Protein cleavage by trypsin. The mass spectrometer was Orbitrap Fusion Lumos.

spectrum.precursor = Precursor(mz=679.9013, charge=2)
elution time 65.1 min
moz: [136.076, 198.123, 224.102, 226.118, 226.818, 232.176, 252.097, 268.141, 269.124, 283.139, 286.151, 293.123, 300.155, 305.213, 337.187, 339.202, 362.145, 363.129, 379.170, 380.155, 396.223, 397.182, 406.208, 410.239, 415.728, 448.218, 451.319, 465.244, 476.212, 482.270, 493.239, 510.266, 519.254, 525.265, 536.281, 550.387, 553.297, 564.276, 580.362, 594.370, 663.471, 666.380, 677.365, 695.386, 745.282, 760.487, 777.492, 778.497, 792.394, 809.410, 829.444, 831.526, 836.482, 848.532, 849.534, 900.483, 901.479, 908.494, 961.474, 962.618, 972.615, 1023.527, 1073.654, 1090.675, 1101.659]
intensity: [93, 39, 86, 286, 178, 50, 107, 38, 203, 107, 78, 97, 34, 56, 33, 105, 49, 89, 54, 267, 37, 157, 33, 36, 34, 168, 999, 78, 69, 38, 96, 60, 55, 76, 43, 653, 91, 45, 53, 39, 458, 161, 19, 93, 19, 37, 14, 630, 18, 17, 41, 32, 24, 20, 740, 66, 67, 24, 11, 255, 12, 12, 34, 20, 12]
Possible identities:
- NGPQLADLVK[TMTpro] (0.99)
Elemental formula: C54[13C]7H104N14[15N]2O18
Precursor error: -0.7 ppm
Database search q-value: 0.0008
Measured neutral mass: 1357.788 Da
Stretches of unproven order: N1-G2
Identified fragments: 198.123 -> internal-PQ-CO, 226.118 -> internal-PQ, 252.097 -> b3-NH3, 269.124 -> b3, 283.139 -> internal-GPQ, 300.155 -> internal-LAD, 305.213 -> cleaved tag, 339.202 -> internal-PQL, 379.170 -> b4-H2O, 380.155 -> b4-NH3, 396.223 -> internal-GPQL, 397.182 -> b4, 410.239 -> internal-PQLA, 451.319 -> y1, 482.270 -> a5, 493.239 -> b5-NH3, 510.266 -> b5, 525.265 -> internal-PQLAD, 550.387 -> y2, 564.276 -> b6-NH3, 594.370 -> y8^2, 663.471 -> y3, 760.487 -> y4-H2O, 778.497 -> y4, 792.394 -> b8-NH3, 809.410 -> b8, 831.526 -> y5-H2O, 849.534 -> y5, 962.618 -> y6, 1073.654 -> y7-NH3, 1090.675 -> y7